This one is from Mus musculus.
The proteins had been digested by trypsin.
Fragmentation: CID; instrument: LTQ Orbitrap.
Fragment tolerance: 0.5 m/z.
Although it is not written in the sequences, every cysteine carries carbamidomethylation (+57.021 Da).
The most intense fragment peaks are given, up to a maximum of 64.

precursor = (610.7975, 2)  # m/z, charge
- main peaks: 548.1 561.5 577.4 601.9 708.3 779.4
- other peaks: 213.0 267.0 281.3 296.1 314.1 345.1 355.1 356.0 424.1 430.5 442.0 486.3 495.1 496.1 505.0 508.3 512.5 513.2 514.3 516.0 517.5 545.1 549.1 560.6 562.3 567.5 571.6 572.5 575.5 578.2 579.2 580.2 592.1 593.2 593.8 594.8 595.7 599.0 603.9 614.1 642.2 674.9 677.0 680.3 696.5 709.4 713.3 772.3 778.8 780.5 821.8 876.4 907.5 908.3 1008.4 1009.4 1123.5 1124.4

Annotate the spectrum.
[(345.1, "y(3) +VAR"), (508.3, "y(4) +Y"), (579.2, "y(5) +A"), (708.3, "y(6) +E"), (355.1, "y(6)^2+"), (779.4, "y(7) +A"), (907.5, "y(8) +Q"), (1008.4, "y(9) +T"), (1123.5, "y(10) +D"), (213.0, "b(2) +PD"), (314.1, "b(3) +T"), (513.2, "b(5) +QA"), (642.2, "b(6) +E"), (713.3, "b(7) +A"), (876.4, "b(8) +Y"), (296.1, "b(3)-18"), (424.1, "b(4)-18"), (495.1, "b(5)-18"), (496.1, "b(5)-17"), (601.9, "parent-18^2+"), (514.3, "b(5) 13C"), (709.4, "y(6) 13C"), (780.5, "y(7) 13C"), (1009.4, "y(9) 13C")]

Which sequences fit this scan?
{"PDTQAEAYVAR": "almost certain, 99%"}

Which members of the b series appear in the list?
b2, b3, b5, b6, b7 and b8.

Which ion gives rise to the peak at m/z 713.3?
Ion b(7) is the peak at m/z 713.3: the first 7 residues (PDTQAEA), charge 1+.